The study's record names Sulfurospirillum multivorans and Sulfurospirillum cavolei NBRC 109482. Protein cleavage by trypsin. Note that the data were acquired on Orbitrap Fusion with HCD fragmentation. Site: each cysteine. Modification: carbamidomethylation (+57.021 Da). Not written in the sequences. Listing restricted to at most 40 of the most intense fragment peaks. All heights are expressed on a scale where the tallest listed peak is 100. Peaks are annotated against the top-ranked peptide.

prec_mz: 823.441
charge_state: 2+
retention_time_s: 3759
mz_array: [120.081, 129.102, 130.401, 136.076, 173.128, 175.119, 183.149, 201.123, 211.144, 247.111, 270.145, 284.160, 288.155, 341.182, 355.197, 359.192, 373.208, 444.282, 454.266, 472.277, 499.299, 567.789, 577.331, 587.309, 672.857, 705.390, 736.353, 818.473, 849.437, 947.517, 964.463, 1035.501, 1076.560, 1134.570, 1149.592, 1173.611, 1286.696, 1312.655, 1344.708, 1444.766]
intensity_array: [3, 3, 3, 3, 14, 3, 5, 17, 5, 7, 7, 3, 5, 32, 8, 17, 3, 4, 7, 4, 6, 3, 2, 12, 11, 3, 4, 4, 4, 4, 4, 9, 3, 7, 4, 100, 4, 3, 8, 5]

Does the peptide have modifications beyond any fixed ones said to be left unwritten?
No, none.

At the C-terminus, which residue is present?
Arginine, symbol R.

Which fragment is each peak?
120.081 (F immonium); 136.076 (Y immonium); 175.119 (y1); 284.160 (b3-H2O); 567.789 (y9++); 672.857 (y11++); 736.353 (y5); 849.437 (y6); 964.463 (y7); 1035.501 (y8); 1134.570 (y9); 1344.708 (y11)

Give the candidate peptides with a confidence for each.
STLPIVADIHFNYR
Confidence: 0.95
Further peaks fit a co-eluting peptide: TVSAIPEELQTLTSR (2+), giving 201.123 (b2); 288.155 (b3); 359.192 (b4); 472.277 (b5); 577.331 (y5); 705.390 (y6); 818.473 (y7); 947.517 (y8); 1076.560 (y9); 1173.611 (y10); 1286.696 (y11); 1444.766 (y13)